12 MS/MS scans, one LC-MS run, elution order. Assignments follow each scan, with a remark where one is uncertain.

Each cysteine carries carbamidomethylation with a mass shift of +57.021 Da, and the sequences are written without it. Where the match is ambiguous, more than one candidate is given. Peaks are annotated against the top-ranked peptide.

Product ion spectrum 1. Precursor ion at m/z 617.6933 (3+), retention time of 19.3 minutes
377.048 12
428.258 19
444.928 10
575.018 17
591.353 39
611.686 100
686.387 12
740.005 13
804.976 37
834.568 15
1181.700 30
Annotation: 428.258: y4-H2O, 591.353: y11^2, 611.686: prec-H2O^3, 804.976: y15^2, 1181.700: y11
Potential peptides:
- ELGEKIPGPVKEKVEAK (possible)
Neutral mass: 1850.058 Da

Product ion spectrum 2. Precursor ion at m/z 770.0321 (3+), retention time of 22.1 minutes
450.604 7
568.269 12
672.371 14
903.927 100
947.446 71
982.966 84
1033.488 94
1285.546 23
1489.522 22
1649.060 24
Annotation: 568.269: y9^2, 672.371: y5, 903.927: y16^2, 947.446: y17^2, 982.966: y18^2, 1033.488: y19^2
Potential peptides:
- NQTASPSSATLDQYGDGHFRR (probable)
Theoretical neutral mass: 2307.0628 Da | Intensity explained: 83% | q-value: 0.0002 | Neutral mass: 2307.074 Da | Order not shown by the fragments: N1-Q2, P6-D12, Q13-D16, G17-R21

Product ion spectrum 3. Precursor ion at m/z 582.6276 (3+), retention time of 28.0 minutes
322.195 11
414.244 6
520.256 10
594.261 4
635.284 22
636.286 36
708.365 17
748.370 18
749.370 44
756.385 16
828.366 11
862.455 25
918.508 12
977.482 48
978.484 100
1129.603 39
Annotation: 708.365: y6, 756.385: y14^2, 828.366: b8, 918.508: y8, 1129.603: y10
Potential peptides:
- AYASSHPNPIASIDFR (probable)
Theoretical neutral mass: 1744.8533 Da | Intensity explained: 23% | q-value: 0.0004 | From protein: Subtilisin-like protease SBT1.6 (SBT1.6, O49607) | Position in protein: 455-470 | Species: Arabidopsis thaliana | Neutral mass: 1744.861 Da | Order not shown by the fragments: A1-Y2, A3-H6, P7-N8, P9-I10, A11-R16

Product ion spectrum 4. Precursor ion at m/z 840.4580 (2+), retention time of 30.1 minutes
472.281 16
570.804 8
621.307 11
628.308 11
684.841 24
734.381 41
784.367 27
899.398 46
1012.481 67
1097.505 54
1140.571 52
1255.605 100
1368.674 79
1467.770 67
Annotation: 621.307: y5, 628.308: y10^2, 684.841: y11^2, 734.381: y12^2, 784.367: y6, 899.398: y7, 1012.481: y8, 1140.571: y9, 1255.605: y10, 1368.674: y11, 1467.770: y12
Potential peptides:
- IVVLDKLDYCSNLK (confident)
Theoretical neutral mass: 1678.8964 Da | Intensity explained: 87% | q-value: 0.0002 | Neutral mass: 1678.901 Da | Order not shown by the fragments: I1-V2, C10-K14

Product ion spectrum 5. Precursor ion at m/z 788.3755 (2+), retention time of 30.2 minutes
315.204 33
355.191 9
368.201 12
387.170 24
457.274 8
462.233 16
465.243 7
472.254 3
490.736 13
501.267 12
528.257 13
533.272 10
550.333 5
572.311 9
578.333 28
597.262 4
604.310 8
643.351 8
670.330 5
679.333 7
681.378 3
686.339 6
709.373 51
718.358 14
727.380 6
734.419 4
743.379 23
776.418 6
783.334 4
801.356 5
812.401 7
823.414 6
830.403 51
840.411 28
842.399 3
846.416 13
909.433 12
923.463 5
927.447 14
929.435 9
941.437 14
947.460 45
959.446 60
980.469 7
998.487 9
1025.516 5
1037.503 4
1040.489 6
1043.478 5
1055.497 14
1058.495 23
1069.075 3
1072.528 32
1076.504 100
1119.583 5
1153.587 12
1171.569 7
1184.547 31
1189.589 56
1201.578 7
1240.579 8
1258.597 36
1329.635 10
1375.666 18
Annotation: 387.170: b3, 462.233: y3, 533.272: y4, 604.310: y5, 679.333: y11-H2O^2, 718.358: y6, 846.416: y7, 947.460: y8, 1043.478: b9, 1058.495: y9-H2O, 1076.504: y9, 1171.569: y10-H2O, 1189.589: y10, 1375.666: y11
Potential peptides:
- AEWIETQNAAWEK (confident)
Theoretical neutral mass: 1574.7365 Da | Intensity explained: 34% | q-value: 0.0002 | Neutral mass: 1574.736 Da | Order not shown by the fragments: A1-E2, W11-K13

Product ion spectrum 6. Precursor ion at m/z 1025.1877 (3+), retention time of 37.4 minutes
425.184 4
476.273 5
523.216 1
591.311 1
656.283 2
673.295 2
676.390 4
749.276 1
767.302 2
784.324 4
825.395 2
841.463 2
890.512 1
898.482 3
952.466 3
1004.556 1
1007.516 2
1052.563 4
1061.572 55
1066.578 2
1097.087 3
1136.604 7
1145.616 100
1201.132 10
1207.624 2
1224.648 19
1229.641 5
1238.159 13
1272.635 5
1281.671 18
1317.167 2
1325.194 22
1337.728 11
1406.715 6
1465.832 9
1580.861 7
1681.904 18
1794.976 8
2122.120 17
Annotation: 425.184: b3, 476.273: y4, 676.390: y6, 767.302: b7-NH3, 784.324: b7, 841.463: y15^2, 890.512: y8, 1004.556: y9, 1052.563: y19-H2O^2, 1061.572: y10, 1097.087: y20^2, 1136.604: y21-H2O^2, 1145.616: y21^2, 1201.132: y22-NH3^2, 1207.624: y11-NH3, 1224.648: y11, 1229.641: y23-NH3^2, 1238.159: y23^2, 1281.671: y24^2, 1325.194: y25^2, 1337.728: y12, 1406.715: y26^2, 1465.832: y13, 1580.861: y14, 1681.904: y15, 1794.976: y16, 2122.120: y19
Potential peptides:
- FNYSSGQPAPETITDKIYGNTLSISEIK (confident)
Theoretical neutral mass: 3072.5292 Da | Intensity explained: 93% | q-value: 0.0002 | Neutral mass: 3072.541 Da | Order not shown by the fragments: F1-N2, G6-Q7, P10-T12, T21-L22, S23-I24, S25-K28

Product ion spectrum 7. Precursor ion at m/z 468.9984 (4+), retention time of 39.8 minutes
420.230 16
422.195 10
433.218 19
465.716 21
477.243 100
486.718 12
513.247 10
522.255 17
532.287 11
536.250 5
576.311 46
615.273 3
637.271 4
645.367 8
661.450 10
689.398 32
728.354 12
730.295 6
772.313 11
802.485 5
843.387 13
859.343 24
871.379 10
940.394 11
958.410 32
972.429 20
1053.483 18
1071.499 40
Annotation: 422.195: b7^2, 536.250: b9^2, 615.273: b5, 802.485: y6, 843.387: b7, 1053.483: b9-H2O, 1071.499: b9
Potential peptides:
- RVDEDVELDEEKLRK (possible)
Neutral mass: 1871.964 Da

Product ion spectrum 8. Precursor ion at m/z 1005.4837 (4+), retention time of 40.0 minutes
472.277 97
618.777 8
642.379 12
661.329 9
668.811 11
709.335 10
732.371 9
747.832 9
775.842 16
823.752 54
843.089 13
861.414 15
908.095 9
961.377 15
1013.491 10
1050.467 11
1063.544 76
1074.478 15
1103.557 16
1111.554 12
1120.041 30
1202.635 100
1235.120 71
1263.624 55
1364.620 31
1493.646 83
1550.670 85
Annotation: 472.277: y4, 642.379: y6, 661.329: b6, 732.371: b7, 775.842: b15^2, 823.752: y22^3, 861.414: b8, 1063.544: y19^2, 1103.557: y10, 1202.635: y11, 1235.120: y22^2, 1263.624: y23^2, 1364.620: b13, 1493.646: b14, 1550.670: b15
Potential peptides:
- GKEMSKAESETGEEGPM(ox)VTESDIQHIVSSWTGIPVEK (probable)
Theoretical neutral mass: 4017.8823 Da | Intensity explained: 83% | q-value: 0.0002 | From protein: Chaperone protein ClpC1, chloroplastic (CLPC1, Q9FI56) | Position in protein: 554-590 | Species: Arabidopsis thaliana | Neutral mass: 4017.906 Da | Order not shown by the fragments: G1-K6, S9-E13, P16-V18, T19-I26, S28-T31, G32-I33, P34-K37

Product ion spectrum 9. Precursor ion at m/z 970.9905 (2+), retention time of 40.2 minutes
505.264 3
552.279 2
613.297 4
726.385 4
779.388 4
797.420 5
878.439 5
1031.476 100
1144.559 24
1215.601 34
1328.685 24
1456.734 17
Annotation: 505.264: y4, 613.297: b5, 726.385: b6, 797.420: b7, 1031.476: y8, 1144.559: y9, 1215.601: y10, 1328.685: y11, 1456.734: y12
Potential peptides:
- DIQQQLAIPNWEQAMR (probable)
Theoretical neutral mass: 1939.9574 Da | Intensity explained: 95% | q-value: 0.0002 | Neutral mass: 1939.966 Da | Order not shown by the fragments: D1-Q4, P9-E12, Q13-R16

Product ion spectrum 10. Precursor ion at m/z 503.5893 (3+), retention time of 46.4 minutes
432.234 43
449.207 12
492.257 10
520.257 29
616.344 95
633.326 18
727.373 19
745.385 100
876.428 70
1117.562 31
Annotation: 449.207: b4, 616.344: y5, 633.326: b6, 727.373: y6-H2O, 745.385: y6, 876.428: y7, 1117.562: y10
Potential peptides:
- DYIGALMELAQER (probable)
Theoretical neutral mass: 1507.7341 Da | Intensity explained: 81% | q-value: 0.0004 | From protein: Translation factor GUF1 homolog, chloroplastic (At5g08650, Q9FNM5) | Position in protein: 494-506 | Species: Arabidopsis thaliana | Neutral mass: 1507.746 Da | Order not shown by the fragments: D1-I3, A5-L6, L9-R13

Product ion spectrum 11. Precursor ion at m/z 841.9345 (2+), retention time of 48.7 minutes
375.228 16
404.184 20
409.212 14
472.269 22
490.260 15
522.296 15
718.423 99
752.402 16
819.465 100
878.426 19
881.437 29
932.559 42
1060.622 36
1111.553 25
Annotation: 409.212: y3, 522.296: y4, 718.423: y6, 819.465: y7, 932.559: y8, 1060.622: y9
Potential peptides:
- CIFSDQLTPVLAYR (probable)
Theoretical neutral mass: 1681.8498 Da | Intensity explained: 65% | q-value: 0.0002 | Neutral mass: 1681.854 Da | Order not shown by the fragments: C1-D5, P9-V10, A12-R14

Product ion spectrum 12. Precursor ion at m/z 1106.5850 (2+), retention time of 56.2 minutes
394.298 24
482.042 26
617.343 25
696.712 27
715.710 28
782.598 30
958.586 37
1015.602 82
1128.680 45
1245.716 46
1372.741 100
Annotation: 958.586: y8, 1015.602: y9, 1128.680: y10, 1372.741: y12
Potential peptides:
- AGLSPDDLAEDLGPLFEAIIR (possible)
Neutral mass: 2211.155 Da

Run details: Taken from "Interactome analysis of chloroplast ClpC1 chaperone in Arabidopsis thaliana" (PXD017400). The biological material was derived from Arabidopsis thaliana. Strep-Tactin XT affinity purification, SDS-PAGE, 6 gel slices per lane, in-gel trypsin digestion, nanoLC C18 100 min gradient, Q Exactive data-dependent MS/MS. Recorded for this sample: material: rosette leaf, StrepTactin affinity eluate. Digestion: trypsin. Run on Q Exactive.